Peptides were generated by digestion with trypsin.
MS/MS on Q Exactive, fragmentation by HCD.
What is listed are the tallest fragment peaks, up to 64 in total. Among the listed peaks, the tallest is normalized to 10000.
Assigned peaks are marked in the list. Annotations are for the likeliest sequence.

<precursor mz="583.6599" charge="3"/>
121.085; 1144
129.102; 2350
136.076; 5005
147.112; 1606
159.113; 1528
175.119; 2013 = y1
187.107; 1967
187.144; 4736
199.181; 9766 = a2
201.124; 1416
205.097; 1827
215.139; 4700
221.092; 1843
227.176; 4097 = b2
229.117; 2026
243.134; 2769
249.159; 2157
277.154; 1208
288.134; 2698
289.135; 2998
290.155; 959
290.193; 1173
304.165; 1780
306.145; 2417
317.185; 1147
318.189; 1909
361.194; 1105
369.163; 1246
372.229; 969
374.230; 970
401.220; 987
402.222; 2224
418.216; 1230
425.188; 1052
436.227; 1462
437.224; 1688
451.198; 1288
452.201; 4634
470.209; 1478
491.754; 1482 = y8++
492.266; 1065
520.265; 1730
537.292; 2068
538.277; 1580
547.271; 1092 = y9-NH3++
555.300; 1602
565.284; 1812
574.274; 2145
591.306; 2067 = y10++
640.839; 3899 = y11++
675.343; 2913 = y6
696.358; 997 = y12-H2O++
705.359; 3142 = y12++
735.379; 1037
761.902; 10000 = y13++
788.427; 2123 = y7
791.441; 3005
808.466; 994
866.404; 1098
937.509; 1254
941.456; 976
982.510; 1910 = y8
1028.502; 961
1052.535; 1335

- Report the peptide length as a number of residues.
  15 residues.

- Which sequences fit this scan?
  LILEVAQH[Carbamidomethyl]LGENTVR
Confidence in the match: 0.90
Competing matches: none in contention

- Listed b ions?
  b2.

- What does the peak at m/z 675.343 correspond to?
  m/z 675.343 = y6; the last 6 residues (GENTVR), charge 1+.

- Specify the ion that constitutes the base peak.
  m/z 761.902 is due to y13++, that is, the last 13 residues (LEVAQHLGENTVR), charge 2+.

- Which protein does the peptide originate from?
  ATP synthase subunit beta (PSYICH_LOCUS10510, A0A9P0GE64), residues 85 to 99.